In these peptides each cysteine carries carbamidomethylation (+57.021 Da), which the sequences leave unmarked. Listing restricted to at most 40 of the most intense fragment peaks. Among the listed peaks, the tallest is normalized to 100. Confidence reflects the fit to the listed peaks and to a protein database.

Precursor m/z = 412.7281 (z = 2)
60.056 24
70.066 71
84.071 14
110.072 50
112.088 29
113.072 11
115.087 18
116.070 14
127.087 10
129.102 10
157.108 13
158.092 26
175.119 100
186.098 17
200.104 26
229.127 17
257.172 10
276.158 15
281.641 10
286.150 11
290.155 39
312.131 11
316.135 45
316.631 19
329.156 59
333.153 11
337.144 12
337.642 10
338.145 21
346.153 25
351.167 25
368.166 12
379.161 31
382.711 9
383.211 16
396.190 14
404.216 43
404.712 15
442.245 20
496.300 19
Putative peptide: RGDLHAR, probability 95%
Elemental formula: C33H57N15O10
Precursor mass error: +0.4 ppm
Matched intensity: 48%
Cleavages seen: 4 of 6
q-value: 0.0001
Source protein: Large ribosomal subunit protein bL17 (rplQ, Q97ST6)
Organism: Streptococcus pneumoniae
Ions assigned: [(110.072, "Imm-H"), (112.088, "Imm-R-NH3"), (157.108, "y1-H2O"), (158.092, "y1-NH3"), (175.119, "y1"), (229.127, "y2-NH3"), (281.641, "b5-NH3 2+"), (290.155, "b5 2+"), (312.131, "b3-NH3"), (329.156, "b3"), (383.211, "y3"), (404.216, "precursor-NH3 2+"), (442.245, "b4"), (496.300, "y4")]

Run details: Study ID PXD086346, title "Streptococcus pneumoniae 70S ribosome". This one is from Streptococcus pneumoniae TIGR4. Recorded for this sample: strain: TIGR4; material: purified 70S ribosome; extract: in-gel trypsin digest, three gel slices. Proteins were subjected to digestion with trypsin. Instrument used: Q Exactive HF.